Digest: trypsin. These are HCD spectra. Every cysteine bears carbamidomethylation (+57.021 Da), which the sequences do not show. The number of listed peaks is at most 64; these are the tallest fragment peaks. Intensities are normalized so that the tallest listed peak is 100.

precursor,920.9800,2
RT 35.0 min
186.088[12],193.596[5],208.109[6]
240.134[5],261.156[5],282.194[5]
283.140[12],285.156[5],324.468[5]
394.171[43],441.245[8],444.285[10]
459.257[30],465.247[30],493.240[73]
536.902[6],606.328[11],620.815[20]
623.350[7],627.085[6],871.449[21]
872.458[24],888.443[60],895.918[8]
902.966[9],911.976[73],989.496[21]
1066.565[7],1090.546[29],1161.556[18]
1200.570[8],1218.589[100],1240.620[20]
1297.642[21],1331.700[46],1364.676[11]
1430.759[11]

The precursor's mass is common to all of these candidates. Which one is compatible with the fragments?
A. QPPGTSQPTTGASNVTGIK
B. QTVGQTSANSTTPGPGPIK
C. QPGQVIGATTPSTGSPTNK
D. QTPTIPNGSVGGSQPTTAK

Answer: C

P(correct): 90%
Identified fragments:
186.088	internal GQ
208.109	b2-H2O
261.156	y2
283.140	b3
285.156	internal GQV
394.171	b4-NH3
441.245	y4-H2O
459.257	y4
493.240	b5-NH3
606.328	b6-NH3
623.350	b6
888.443	y9
911.976	p-H2O 2+
989.496	y10
1090.546	y11
1161.556	y12
1200.570	y13-H2O
1218.589	y13
1331.700	y14
1364.676	b15-H2O
1430.759	y15